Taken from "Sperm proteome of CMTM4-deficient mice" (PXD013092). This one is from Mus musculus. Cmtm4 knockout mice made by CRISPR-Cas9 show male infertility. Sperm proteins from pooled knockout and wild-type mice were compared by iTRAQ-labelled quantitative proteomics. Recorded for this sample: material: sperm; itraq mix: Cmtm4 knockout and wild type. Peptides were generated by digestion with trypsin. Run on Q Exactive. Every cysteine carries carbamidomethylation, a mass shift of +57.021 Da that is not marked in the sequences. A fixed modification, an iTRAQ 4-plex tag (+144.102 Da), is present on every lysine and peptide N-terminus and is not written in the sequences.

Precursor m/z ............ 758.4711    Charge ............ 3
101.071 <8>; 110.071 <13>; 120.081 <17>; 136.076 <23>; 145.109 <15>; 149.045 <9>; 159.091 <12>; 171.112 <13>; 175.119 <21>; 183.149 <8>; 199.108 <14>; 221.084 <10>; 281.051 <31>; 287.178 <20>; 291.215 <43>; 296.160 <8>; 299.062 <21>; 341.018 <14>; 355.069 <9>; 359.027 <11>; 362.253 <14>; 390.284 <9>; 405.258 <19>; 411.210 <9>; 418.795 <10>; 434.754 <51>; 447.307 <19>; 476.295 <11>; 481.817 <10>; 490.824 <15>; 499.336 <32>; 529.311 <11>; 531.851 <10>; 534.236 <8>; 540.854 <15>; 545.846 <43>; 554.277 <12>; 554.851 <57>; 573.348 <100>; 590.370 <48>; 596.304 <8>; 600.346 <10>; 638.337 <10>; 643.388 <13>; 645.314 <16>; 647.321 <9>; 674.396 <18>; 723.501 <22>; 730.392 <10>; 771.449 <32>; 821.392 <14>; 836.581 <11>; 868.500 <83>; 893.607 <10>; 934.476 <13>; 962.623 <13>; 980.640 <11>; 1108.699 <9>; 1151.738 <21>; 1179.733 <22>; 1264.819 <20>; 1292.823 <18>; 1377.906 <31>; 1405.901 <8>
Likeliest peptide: RPLLVLGSQALLPPTPANK (confidence 99%)
Molecular formula: C99[13C]6H181N27[15N]2O26
Calculated mass: 2272.3875 Da
Backbone bonds with an ion: 14 of 18
Measured neutral mass: 2272.391 Da
Ion assignments:
y4: 573.348
y7: 868.500
b9²⁺: 554.851
y7²⁺: 434.754
b10²⁺: 590.370
b9-H2O²⁺: 545.846
y1: 291.215
y6: 771.449
a12: 1377.906
b10: 1179.733
b5: 723.501
a10: 1151.738
y4²⁺: 287.178
a11: 1264.819
b7²⁺: 447.307
y2: 405.258
y5: 674.396
b11: 1292.823
intact tag: 145.109
b8²⁺: 490.824
b5²⁺: 362.253
PT internal: 199.108
b8-H2O: 962.623
LG internal: 171.112
y3: 476.295
b6: 836.581
b8: 980.640
b8-H2O²⁺: 481.817
b6²⁺: 418.795
b7: 893.607
b9: 1108.699
PPT internal: 296.160
b12: 1405.901
immonium Q: 101.071